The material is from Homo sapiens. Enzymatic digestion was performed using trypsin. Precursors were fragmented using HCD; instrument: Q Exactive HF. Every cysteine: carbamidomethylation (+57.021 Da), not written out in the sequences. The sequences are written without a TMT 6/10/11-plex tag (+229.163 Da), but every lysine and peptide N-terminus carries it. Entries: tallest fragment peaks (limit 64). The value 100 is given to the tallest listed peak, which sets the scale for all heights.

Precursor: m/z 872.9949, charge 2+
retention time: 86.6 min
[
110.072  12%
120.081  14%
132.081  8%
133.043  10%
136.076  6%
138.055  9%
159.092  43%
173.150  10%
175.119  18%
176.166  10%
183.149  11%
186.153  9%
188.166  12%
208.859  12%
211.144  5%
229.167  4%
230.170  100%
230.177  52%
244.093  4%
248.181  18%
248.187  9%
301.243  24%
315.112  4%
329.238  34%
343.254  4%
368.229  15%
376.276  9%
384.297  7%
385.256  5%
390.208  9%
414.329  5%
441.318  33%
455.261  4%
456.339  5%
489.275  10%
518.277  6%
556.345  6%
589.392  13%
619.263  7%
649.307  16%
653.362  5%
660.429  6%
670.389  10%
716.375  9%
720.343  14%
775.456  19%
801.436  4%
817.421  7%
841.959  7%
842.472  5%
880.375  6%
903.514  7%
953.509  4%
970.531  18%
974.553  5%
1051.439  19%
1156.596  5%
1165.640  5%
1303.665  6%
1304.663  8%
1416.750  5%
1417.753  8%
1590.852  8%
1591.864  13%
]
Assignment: VLFADQATPTSPIR
How sure: very strong
Also possible: none
Precursor error: +1.7 ppm
Matched intensity: 43%
Bonds covered: 10 of 13
Protein: Filamin-A (FLNA, P21333)
Precursor neutral mass: 1743.975 Da
Peptide ends: one end was not made by the enzyme
Stretches of unproven order: P9-S11, P12-I13
Annotation: 175.119: y1, 385.256: y3, 670.389: y6, 842.472: y8, 970.531: y9, 1156.596: y11, 1303.665: y12, 1416.750: y13, 329.238: b1, 589.392: b3, 660.429: b4, 775.456: b5, 903.514: b6, 974.553: b7, 368.229: y3-17, 455.261: y4-17, 653.362: y6-17, 953.509: y9-17, 301.243: a1, 414.329: a2, 120.081: imm. F, 230.170: whole tag, 1304.663: y12 M+1, 1417.753: y13 M+1